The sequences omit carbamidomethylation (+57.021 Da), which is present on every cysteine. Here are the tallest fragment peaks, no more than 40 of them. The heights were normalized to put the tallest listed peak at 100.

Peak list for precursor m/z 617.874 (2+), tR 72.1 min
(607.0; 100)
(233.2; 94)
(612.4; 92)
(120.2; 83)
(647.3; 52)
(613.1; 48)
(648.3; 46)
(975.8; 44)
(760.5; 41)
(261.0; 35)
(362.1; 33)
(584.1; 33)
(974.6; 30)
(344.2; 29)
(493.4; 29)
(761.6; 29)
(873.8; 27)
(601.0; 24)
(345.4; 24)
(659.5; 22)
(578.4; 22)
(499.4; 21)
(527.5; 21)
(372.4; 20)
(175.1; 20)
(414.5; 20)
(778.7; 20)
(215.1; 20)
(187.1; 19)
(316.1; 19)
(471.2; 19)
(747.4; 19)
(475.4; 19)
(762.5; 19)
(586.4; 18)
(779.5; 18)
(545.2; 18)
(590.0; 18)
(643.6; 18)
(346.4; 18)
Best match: IFTLITNTLAK
Certainty: 90%
Mods: none
Explained intensity: 32%
Cleavages seen: 4 of 10
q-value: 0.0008
Fragment matches:
(607.0; 100) <?>
(233.2; 94) <a2>
(612.4; 92) <?>
(120.2; 83) <imm F>
(647.3; 52) <y6>
(613.1; 48) <?>
(648.3; 46) <?>
(975.8; 44) <?>
(760.5; 41) <y7>
(261.0; 35) <b2>
(362.1; 33) <b3>
(584.1; 33) <?>
(974.6; 30) <y9>
(344.2; 29) <b3-18>
(493.4; 29) <?>
(761.6; 29) <?>
(873.8; 27) <?>
(601.0; 24) <?>
(345.4; 24) <?>
(659.5; 22) <?>
(578.4; 22) <?>
(499.4; 21) <?>
(527.5; 21) <?>
(372.4; 20) <?>
(175.1; 20) <?>
(414.5; 20) <?>
(778.7; 20) <?>
(215.1; 20) <?>
(187.1; 19) <?>
(316.1; 19) <?>
(471.2; 19) <?>
(747.4; 19) <?>
(475.4; 19) <b4>
(762.5; 19) <?>
(586.4; 18) <?>
(779.5; 18) <?>
(545.2; 18) <?>
(590.0; 18) <?>
(643.6; 18) <?>
(346.4; 18) <?>

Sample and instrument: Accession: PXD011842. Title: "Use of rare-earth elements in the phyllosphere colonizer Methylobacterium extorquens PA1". Origin (species): Methylorubrum extorquens PA1. Recorded for this sample: strain: PA1; material: bacterial cells; setting: in planta (Arabidopsis thaliana phyllosphere). Proteins were digested with trypsin. Fragmentation was carried out by HCD, with Orbitrap Fusion as the instrument. Fragments were measured at unit resolution, so match them within 0.5 m/z.